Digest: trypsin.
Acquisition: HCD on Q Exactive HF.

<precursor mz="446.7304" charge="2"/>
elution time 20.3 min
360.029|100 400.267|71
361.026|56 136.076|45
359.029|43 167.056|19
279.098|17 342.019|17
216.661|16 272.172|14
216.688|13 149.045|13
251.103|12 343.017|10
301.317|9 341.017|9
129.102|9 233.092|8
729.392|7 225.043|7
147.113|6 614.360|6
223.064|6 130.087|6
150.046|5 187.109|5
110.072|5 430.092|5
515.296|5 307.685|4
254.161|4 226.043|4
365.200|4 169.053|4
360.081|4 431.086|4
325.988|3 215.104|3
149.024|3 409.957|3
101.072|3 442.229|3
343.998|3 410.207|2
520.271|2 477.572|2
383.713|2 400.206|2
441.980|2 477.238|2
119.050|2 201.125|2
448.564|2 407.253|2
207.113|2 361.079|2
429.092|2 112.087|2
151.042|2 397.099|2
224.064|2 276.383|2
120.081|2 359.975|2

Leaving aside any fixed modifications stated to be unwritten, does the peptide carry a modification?
No reportable modification.

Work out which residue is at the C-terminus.
Lysine, i.e. K.

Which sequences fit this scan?
YDVDPRK
Chance of being right: 0.98

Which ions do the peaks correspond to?
y3 at 400.267 | Y immonium at 136.076 | b2 at 279.098 | a2 at 251.103 | y1-H2O at 129.102 | y6 at 729.392 | y1 at 147.113 | y5 at 614.360 | y1-NH3 at 130.087 | y4 at 515.296 | y5²⁺ at 307.685 | y6²⁺ at 365.200 | R-NH3 immonium at 112.087